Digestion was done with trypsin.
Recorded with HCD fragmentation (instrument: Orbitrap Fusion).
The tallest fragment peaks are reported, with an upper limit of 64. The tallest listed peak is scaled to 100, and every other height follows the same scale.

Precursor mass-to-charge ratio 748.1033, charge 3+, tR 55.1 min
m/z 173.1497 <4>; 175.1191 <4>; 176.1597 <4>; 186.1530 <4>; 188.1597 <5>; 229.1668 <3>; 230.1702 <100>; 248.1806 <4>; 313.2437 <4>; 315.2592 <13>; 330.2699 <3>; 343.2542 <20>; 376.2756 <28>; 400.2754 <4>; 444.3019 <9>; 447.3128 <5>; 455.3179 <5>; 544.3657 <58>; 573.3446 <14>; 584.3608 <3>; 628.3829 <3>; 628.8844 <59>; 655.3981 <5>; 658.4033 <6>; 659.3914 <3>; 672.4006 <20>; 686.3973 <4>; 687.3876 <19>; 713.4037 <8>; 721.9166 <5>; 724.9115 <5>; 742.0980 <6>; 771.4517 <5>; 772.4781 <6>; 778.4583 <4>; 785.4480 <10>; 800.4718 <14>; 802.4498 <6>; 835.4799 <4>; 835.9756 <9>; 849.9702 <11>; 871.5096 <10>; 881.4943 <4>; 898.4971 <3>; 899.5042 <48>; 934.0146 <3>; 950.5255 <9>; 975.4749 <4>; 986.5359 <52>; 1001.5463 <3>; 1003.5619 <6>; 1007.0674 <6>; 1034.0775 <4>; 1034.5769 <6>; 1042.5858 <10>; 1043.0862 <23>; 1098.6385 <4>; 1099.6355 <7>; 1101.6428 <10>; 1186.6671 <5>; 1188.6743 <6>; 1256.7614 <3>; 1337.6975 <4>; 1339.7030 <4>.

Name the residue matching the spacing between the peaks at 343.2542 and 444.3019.
gap=101.0477; residue=threonine (T); residue mass=101.0477

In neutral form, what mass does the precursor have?
Evaluating 3 × (m/z − 1.00728) gives 2241.288 Da.

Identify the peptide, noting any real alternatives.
{"(tmt)-LTENLADK(tmt)PEEPAK(tmt)": "99%"}

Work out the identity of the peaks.
230.1702,whole tag
315.2592,a1+
343.2542,b1+
376.2756,y1+
444.3019,b2+
447.3128,y2+
455.3179,K(tmt)P internal
544.3657,y3+
573.3446,b3+
584.3608,K(tmt)PE internal
628.8844,y7++
655.3981,y4-H2O+
659.3914,a4+
672.4006,b8++
686.3973,y8++
687.3876,b4+
713.4037,y9-NH3++
721.9166,y9++
742.0980,precursor-H2O+++
772.4781,a5+
778.4583,y10++
785.4480,b10++
800.4718,b5+
802.4498,y5+
835.4799,y11++
835.9756,y11++ isotope
849.9702,b11++
871.5096,b6+
881.4943,y6-H2O+
898.4971,b12++
899.5042,y6+
934.0146,b13++
950.5255,y13++
986.5359,b7+
1256.7614,y7+

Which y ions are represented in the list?
y1, y2, y3, y5, y6, y7, y8, y9, y10, y11 and y13.

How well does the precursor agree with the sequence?
Calc. m/z 748.1014, error +2.5 ppm.

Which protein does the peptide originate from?
RE40914p (Dmel\CG7071, Q8SXS0), residues 75 to 88.